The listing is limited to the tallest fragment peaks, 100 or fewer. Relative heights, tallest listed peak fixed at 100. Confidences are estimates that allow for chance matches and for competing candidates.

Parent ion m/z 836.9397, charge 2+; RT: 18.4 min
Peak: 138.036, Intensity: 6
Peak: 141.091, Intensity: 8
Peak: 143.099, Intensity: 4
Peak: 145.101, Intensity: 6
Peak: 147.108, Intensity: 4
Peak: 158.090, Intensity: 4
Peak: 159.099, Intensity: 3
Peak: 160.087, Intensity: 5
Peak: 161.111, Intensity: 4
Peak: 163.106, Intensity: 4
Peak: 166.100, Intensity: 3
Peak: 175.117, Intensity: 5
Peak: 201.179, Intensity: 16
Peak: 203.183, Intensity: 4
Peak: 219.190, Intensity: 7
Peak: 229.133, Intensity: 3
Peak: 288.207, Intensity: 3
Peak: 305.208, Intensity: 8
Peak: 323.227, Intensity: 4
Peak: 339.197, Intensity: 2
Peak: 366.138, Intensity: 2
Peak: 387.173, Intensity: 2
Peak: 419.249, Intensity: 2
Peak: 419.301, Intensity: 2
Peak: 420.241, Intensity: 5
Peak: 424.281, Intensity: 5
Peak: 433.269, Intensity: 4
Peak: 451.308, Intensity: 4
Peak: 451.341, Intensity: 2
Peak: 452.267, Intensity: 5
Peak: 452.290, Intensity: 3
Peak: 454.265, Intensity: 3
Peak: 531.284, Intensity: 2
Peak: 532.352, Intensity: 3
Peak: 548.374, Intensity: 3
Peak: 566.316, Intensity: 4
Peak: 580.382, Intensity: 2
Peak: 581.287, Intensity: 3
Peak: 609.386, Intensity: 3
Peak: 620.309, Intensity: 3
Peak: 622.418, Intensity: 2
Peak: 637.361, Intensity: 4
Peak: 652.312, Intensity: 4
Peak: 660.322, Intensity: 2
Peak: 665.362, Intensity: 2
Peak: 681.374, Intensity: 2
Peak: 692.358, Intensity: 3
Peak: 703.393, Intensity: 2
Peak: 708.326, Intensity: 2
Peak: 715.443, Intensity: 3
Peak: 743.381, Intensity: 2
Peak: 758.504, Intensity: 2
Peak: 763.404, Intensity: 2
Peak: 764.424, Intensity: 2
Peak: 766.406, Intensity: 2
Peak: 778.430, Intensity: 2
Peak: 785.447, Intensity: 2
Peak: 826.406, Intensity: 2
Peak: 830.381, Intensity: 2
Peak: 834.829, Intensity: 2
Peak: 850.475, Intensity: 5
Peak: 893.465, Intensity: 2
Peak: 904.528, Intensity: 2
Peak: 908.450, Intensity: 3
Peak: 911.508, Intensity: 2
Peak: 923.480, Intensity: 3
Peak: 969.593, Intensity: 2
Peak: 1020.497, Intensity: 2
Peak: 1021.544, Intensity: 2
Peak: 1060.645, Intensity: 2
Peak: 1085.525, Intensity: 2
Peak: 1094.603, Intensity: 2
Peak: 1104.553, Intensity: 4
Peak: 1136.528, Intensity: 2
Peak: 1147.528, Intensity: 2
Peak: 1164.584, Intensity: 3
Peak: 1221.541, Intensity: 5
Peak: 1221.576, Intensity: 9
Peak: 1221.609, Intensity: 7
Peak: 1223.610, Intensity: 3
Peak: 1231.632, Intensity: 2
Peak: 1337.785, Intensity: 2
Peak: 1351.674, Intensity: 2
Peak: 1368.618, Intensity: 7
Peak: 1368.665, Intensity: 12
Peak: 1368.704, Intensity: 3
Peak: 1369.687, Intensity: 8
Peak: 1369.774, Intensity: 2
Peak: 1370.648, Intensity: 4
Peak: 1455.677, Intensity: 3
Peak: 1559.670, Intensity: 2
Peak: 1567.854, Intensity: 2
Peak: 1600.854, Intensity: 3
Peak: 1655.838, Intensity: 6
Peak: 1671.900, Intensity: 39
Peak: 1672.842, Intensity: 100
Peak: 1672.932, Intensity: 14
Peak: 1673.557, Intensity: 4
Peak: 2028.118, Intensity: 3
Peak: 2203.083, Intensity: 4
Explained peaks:
158.090  y1-NH3
175.117  y1
229.133  y2-NH3
424.281  a1
452.290  b1
566.316  b3
581.287  y5
637.361  b4
652.312  y6
893.465  b7
908.450  y9
1021.544  b8
1147.528  y12-NH3
1221.576  y13
1672.842  precursor
First choice: (+304.21)-FGGAQGAQAGFMAR
Confidence in the match: 0.90
Modified residues: an iTRAQ 8-plex tag on the N-terminus
Calculated mass: 1671.8458 Da
Explained intensity: 30%
Cleavages seen: 8 of 13
Residues whose order the peaks leave open: G6-A7, G10-A13

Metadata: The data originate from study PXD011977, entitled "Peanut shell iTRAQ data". The sample comes from Arachis hypogaea. Sample conditions: run type: fraction series; material: shell; extract: high-pH reversed-phase peptide fraction; itraq channels: mixed treatment conditions. The proteins were cleaved with trypsin. Measured on TripleTOF 5600.